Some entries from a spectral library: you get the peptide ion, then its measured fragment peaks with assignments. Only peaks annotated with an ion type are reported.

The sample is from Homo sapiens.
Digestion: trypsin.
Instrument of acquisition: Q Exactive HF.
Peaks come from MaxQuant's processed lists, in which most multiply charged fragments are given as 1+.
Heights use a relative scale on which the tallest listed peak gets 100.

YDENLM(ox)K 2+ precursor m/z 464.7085
147.113 [40] = y1;
230.149 [20] = y2-CH4SO;
251.103 [49] = a2;
279.097 [17] = b2;
294.147 [57] = y2;
343.233 [15] = y3-CH4SO;
359.119 [32] = int DEN;
407.231 [19] = y3;
457.276 [17] = y4-CH4SO;
472.201 [10] = int DENL;
521.272 [12] = y4;
586.318 [40] = y5-CH4SO;
632.310 [11] = y5-H2O;
650.319 [23] = y5;
701.345 [100] = y6-CH4SO;
765.341 [40] = y6
Probability correct: 99%

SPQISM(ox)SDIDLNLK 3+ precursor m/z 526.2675
147.112 [76] = y1;
157.097 [20] = a2;
185.091 [26] = b2;
244.164 [27] = y4²⁺;
260.196 [23] = y2;
313.149 [28] = b3;
339.204 [29] = int PQI;
343.160 [50] = int DLN;
374.241 [36] = y3;
426.233 [54] = b4;
487.323 [46] = y4;
495.254 [49] = b5-H2O;
513.270 [20] = b5;
573.267 [18] = int PQISM(ox);
602.347 [100] = y5;
715.431 [37] = y6
Probability correct: 99%

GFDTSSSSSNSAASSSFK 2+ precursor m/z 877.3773
147.112 [12] = y1;
161.091 [9] = int TS-CO;
171.076 [31] = int TS-H2O;
175.071 [9] = int SS;
177.102 [100] = a2;
189.087 [33] = int TS;
199.071 [13] = int DT-H2O;
205.097 [72] = b2;
217.081 [54] = int DT;
263.102 [18] = int FD;
294.180 [15] = y2;
320.123 [61] = b3;
376.148 [11] = int SSSN;
381.213 [33] = y3;
403.160 [13] = b4-H2O;
421.172 [22] = b4;
468.242 [38] = y4;
490.192 [13] = b5-H2O;
508.199 [9] = b5;
555.277 [78] = y5;
626.313 [74] = y6;
697.352 [42] = y7;
784.382 [46] = y8;
898.424 [41] = y9;
985.456 [44] = y10;
1054.473 [12] = y11-H2O;
1072.489 [85] = y11;
1159.519 [76] = y12;
1246.555 [93] = y13;
1315.579 [18] = y14-H2O;
1333.584 [55] = y14
Probability correct: 99%

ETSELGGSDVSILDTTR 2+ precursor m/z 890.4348
171.076 [4] = int TS-H2O;
175.119 [6] = y1;
189.087 [4] = int TS;
199.071 [13] = int SE-H2O;
201.123 [2] = int SI;
203.103 [4] = a2;
213.086 [5] = b2-H2O;
215.139 [3] = int EL-CO;
217.081 [17] = int SE;
229.118 [2] = int LD;
231.097 [5] = b2;
243.133 [3] = int EL;
276.166 [3] = y2;
300.119 [12] = b3-H2O;
312.153 [2] = int SEL-H2O;
317.109 [2] = int GGSD;
318.129 [4] = b3;
330.166 [6] = int SEL;
377.213 [21] = y3;
429.161 [13] = b4-H2O;
447.171 [6] = b4;
492.240 [10] = y4;
542.241 [3] = b5-H2O;
599.268 [3] = b6-H2O;
605.326 [15] = y5;
718.405 [6] = y6;
805.440 [26] = y7;
904.507 [23] = y8;
1019.528 [13] = y9;
1106.570 [8] = y10;
1145.571 [2] = y11-H2O;
1163.587 [30] = y11;
1202.589 [6] = y12-H2O;
1220.609 [100] = y12;
1333.694 [27] = y13
Probability correct: 99%